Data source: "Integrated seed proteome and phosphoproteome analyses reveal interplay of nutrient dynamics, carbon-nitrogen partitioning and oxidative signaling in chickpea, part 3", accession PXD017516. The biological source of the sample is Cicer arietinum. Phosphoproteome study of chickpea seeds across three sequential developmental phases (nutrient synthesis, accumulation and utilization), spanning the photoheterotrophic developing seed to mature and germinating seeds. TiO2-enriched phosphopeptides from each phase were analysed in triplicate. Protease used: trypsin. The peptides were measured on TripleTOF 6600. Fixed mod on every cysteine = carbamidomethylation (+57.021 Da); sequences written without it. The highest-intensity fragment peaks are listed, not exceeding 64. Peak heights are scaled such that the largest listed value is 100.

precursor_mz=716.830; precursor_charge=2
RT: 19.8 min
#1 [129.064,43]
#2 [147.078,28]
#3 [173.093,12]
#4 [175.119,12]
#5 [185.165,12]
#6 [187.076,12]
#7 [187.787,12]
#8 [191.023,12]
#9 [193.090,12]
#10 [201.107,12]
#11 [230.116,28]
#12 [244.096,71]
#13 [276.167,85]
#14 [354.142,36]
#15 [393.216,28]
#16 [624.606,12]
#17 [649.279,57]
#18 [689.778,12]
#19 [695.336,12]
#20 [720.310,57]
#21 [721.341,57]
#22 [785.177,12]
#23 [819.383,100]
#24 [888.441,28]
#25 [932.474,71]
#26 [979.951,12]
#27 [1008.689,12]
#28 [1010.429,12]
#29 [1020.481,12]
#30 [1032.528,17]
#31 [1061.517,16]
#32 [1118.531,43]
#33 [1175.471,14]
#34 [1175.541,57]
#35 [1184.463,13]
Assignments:
  819.383 y7
  276.167 y2
  932.474 y8
  720.310 y6
  649.279 y5
  1118.531 y10
  354.142 b4-H2O
  230.116 a2
  1061.517 y9
  175.119 y1
  695.336 b7-H2O
Peptide call: EQGGEIVAEEDTR [99%]
Mods: none
Calculated mass: 1431.6478 Da
Matched intensity: 50%
Backbone bonds with an ion: 8 of 12
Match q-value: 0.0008
Protein: 28 kDa ribonucleoprotein, chloroplastic (LOC101508666, A0A1S3E5X0)
Position in protein: 87-99
Organism: Cicer arietinum
Stretches of unproven order: E1-G3, E9-D11